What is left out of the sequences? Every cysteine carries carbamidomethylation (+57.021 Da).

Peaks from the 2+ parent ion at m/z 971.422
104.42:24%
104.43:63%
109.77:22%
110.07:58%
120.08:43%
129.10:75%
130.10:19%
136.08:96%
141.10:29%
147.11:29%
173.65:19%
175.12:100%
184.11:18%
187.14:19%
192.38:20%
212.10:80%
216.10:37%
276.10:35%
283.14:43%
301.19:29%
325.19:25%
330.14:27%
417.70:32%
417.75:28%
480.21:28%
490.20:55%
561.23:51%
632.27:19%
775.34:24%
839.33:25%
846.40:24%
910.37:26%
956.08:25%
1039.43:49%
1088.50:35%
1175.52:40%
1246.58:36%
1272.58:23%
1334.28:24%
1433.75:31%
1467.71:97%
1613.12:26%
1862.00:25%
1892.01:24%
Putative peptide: APNYDAASIEAACQDM[Oxidation]AK, probability 90%
Chemical formula: C79H124N22O31S2; Calculated monoisotopic mass: 1940.8244 Da; Organism: Bordetella bronchiseptica; Precursor neutral mass: 1940.829 Da
Fragment annotation: y1-H2O (129.10) | immonium Y (136.08) | a2 (141.10) | y1 (147.11) | b3 (283.14) | y3-CH4SO (301.19) | y4 (480.21) | int. PNYD (490.20) | b5 (561.23) | b6 (632.27) | y7-CH4SO (775.34) | y7 (839.33) | y8 (910.37) | y9 (1039.43) | y10-CH4SO (1088.50) | y12-CH4SO (1246.58)

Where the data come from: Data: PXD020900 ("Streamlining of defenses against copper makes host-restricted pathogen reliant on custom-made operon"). Species of origin: Bordetella bronchiseptica. French press lysis; ultracentrifugation into soluble and insoluble fractions; short SDS-PAGE stacking, one gel slice per sample, in-gel trypsin digestion; nanoLC C18 500 mm, 170 min gradient; Q Exactive HCD top-15 DDA. Sample details: material: cells; medium: Stainer-Scholte medium. Protease for the digest: trypsin. The mass spectrometer used for acquisition was Q Exactive.